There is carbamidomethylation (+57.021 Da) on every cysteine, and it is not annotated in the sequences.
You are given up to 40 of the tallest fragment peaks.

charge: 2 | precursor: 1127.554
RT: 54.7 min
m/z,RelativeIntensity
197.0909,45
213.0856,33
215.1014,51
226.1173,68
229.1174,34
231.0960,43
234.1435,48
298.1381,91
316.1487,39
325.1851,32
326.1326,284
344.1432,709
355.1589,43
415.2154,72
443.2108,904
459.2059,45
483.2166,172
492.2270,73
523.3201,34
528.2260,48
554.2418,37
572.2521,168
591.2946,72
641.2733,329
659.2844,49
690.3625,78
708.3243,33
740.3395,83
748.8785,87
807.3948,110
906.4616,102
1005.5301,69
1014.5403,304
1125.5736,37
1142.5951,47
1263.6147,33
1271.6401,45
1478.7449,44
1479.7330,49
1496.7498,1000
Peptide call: [Acetyl]-ATEVESVPQEQPQVVVEESK
Match confidence: 0.99
Molecular formula: C96H156N24O38
Theoretical neutral mass: 2253.1012 Da
Backbone bonds with an ion: 13 of 19
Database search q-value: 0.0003
Source protein: Failed axon connections homolog (LOC116292858, A0A6P8HM51)
Precursor neutral mass: 2253.093 Da
Residues whose order the peaks leave open: A1-T2, P8-Q9, P12-V14, S19-K20
Peaks accounted for: 197.0909 (b2-18); 213.0856 (internal TE-18); 215.1014 (b2); 226.1173 (internal PQ); 229.1174 (internal EV); 231.0960 (internal TE); 234.1435 (y2); 316.1487 (a3); 325.1851 (internal VPQ); 326.1326 (b3-18); 344.1432 (b3); 355.1589 (internal PQE); 415.2154 (a4); 443.2108 (b4); 459.2059 (internal TEVE); 483.2166 (internal PQEQ); 492.2270 (y4); 523.3201 (internal PQVVV); 554.2418 (b5-18); 572.2521 (b5); 591.2946 (y5); 641.2733 (b6-18); 659.2844 (b6); 690.3625 (y6); 708.3243 (internal PQEQPQ); 740.3395 (b7-18); 748.8785 (y13^2+); 1014.5403 (y9); 1125.5736 (y10-17); 1142.5951 (y10); 1271.6401 (y11); 1478.7449 (y13-18); 1479.7330 (y13-17); 1496.7498 (y13)

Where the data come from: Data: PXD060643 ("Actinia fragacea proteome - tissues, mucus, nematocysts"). Sample species: Actinia fragacea. Sample details: extract: SDT buffer protein extract, trypsin digest. Protease: trypsin. What were the spectra measured on? Q Exactive HF.